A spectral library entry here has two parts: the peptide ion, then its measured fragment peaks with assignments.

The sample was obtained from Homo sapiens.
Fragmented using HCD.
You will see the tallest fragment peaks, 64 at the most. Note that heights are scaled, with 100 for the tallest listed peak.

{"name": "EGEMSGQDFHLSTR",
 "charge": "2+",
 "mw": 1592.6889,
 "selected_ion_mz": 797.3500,
 "moz": [130.0498,141.1020,143.1175,169.0603,169.0972,171.1120,175.1185,187.0708,198.0870,215.1378,216.0974,219.0788,238.1180,243.1331,255.1423,256.1278,270.1082,276.1653,298.1024,303.2135,316.1125,335.1348,353.1431,363.1966,366.1749,380.7093,384.1853,388.1439,429.1419,434.0104,476.2822,489.7751,490.2712,493.7359,513.3137,525.2856,574.2767,574.7794,613.3420,639.7975,640.3259,674.8774,711.3769,732.8260,733.3301,739.4075,760.4089,788.3446,810.4433,823.4475,853.4867,875.4348,881.4814,936.5251,1003.4880,1008.5664,1021.5768,1043.4919,1049.5758,1060.5125,1094.5370,1147.5457,1278.5938,1593.6917],
 "i": [6,14,36,13,24,14,34,13,5,6,19,6,15,5,5,6,7,14,23,21,15,15,7,68,14,5,7,5,5,13,62,5,7,7,8,6,19,19,54,13,7,16,23,17,17,18,71,14,23,17,31,35,100,6,17,19,6,5,18,56,5,58,17,5],
 "label": ["","","","b2-H2O","","","y1","b2","","","","MS internal","","","","","","y2","b3-H2O","","b3","","","y3","","","","SGQD internal","b4-H2O","","y4","","","y8-NH3++","","","y10++","y10++ isotope","y5","y11++","","","","y13++","y13++ isotope","","y6","precursor-H2O++","","","","y7","","","y8","","","y9-NH3","","y9","","y10","y11","precursor"]}
Estimated probability: 0.99

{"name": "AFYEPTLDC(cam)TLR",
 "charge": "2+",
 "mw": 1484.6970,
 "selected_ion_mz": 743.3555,
 "moz": [101.0714,102.0549,110.0710,120.0809,129.1022,130.0858,136.0757,147.1123,155.0809,157.0972,159.0910,171.1119,173.1283,175.1190,183.1484,191.1178,199.1074,199.1799,201.1225,211.1451,216.0792,219.1127,244.0919,262.1491,265.1181,281.1234,283.1425,293.1123,337.1531,361.1932,372.1336,382.1757,443.1713,483.2201,488.2496,549.2825,571.2275,644.3677,664.3091,685.3999,715.4128,718.3449,777.3926,798.4896,817.4237,844.4547,878.4370,880.4175,888.4232,913.5089,973.5175,975.4925,990.9393,1004.4769,1028.5309,1044.5438,1086.5173,1104.5343,1105.5103,1115.5754,1116.5570,1230.5935,1267.5924,1268.5730],
 "i": [8,5,5,36,19,5,81,5,5,14,6,5,7,22,4,26,4,4,5,7,4,34,4,6,14,6,6,22,7,9,11,18,10,4,29,13,4,4,14,45,6,6,8,11,9,7,9,5,4,7,10,100,4,4,6,7,5,12,4,16,6,13,12,4],
 "label": ["","immonium E","","immonium F","","","immonium Y","","","","","PT-CO internal","","y1","","a2","PT internal","","","","","b2","","","YE-CO internal","","","YE internal","","","","b3","","","y8++","y4","","","y5","","","","y6","","","","y7","","","","","y8","","","","","y9-H2O","y9","","","","","y10",""]}
Estimated probability: 0.99

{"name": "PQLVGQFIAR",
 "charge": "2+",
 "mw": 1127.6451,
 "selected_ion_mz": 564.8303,
 "moz": [120.0810,129.1023,130.0865,132.1022,136.0759,147.0587,147.1134,157.0977,173.0925,175.0539,175.0904,175.1192,198.1239,200.1037,201.0701,201.1240,203.0856,214.1554,215.0781,223.1559,226.1188,228.1352,242.1507,243.1348,246.0914,251.1501,260.1968,263.1180,267.1093,295.1666,333.1561,339.2018,346.1201,360.1574,361.1996,379.2111,380.1943,397.2552,432.2643,492.2929,493.2770,494.2821,506.3108,507.8044,527.3052,584.3810,591.3625,634.3714,639.3877,640.3851,656.3764,691.3891,704.4446,752.4742,753.4655,769.4619,790.4577,833.4904,864.4993,881.5438,903.5421,952.5754,1014.5872,1031.5979],
 "i": [15,22,10,15,92,18,14,8,7,37,10,27,22,14,8,8,10,13,10,15,100,12,15,8,10,21,7,9,11,7,11,27,7,7,14,13,10,21,12,25,7,8,7,7,12,8,36,7,13,24,9,64,20,14,21,11,56,16,16,11,89,12,12,32],
 "label": ["immonium F","","","","","","","","","","","y1","a2","","","","","","","","b2","","","","","","","","","","GQF internal","b3","","","","","","","","","","","y4","","","","","y5","","","","y6","","","","","y7","","","","y8","","","y9"]}
Estimated probability: 0.99

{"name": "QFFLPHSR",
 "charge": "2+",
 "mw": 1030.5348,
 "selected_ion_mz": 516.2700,
 "moz": [110.0718,120.0808,129.0661,166.0609,175.1185,186.0909,200.1083,203.1177,209.1027,216.1308,230.1285,231.1123,233.1648,235.1189,239.6295,248.1146,248.1384,248.6343,258.1233,259.1041,262.1510,267.1493,276.1341,305.1790,321.1667,322.1501,339.1786,378.1807,382.1835,399.2076,405.1912,406.1733,423.2027,436.2288,461.2254,478.2532,479.2373,490.2779,496.2622,507.2686,508.2808,518.2757,595.3187,609.3470,708.4012,756.4128,903.4856],
 "i": [3,40,1,1,10,4,2,3,1,1,35,18,2,14,1,1,11,9,23,1,8,1,3,1,1,1,1,4,3,6,13,11,4,1,3,4,7,3,100,10,4,4,7,18,5,40,3],
 "label": ["immonium H","immonium F","","","y1","","","","","","","","","PH internal","y4-H2O++","","a2","y4++","b2-H2O","b2-NH3","y2","","b2","y5++","","PHS internal","","","y3-NH3","y3","b3-H2O","b3-NH3","b3","","","y4-H2O","y4-NH3","","y4","precursor-H2O++","","b4-H2O","","y5","","y6","y7"]}
Estimated probability: 0.90

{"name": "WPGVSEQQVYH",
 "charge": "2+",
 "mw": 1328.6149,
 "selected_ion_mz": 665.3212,
 "moz": [110.0726,129.1034,130.0663,136.0768,151.3278,155.0823,156.0779,159.0927,170.0612,213.9970,239.1196,254.1507,256.1475,284.0103,289.0291,296.1443,297.0287,301.1300,313.0270,319.1430,324.1366,357.8284,451.7396,507.9865,509.9976,546.2689,572.2761,590.3035,595.6163,624.8083,657.3048,667.8380,834.6884,890.4102,896.4636,953.6982,978.9679,989.4689,1046.5021,1116.5287,1126.6646,1143.5386,1144.5676,1174.5701],
 "i": [22,40,11,43,7,11,100,49,74,9,14,10,14,48,11,12,9,13,19,52,52,11,12,14,14,11,86,13,12,15,20,17,15,57,15,16,13,23,43,14,14,52,26,17],
 "label": ["immonium H","","","immonium Y","","PG internal","y1","immonium W","","","","PGV internal","a2","","","","","y2-H2O","","y2","","","","","","y4","y10++","","","","y5-NH3","","","y7","","","","y8","y9","","","y10","","b10"]}
Estimated probability: 0.99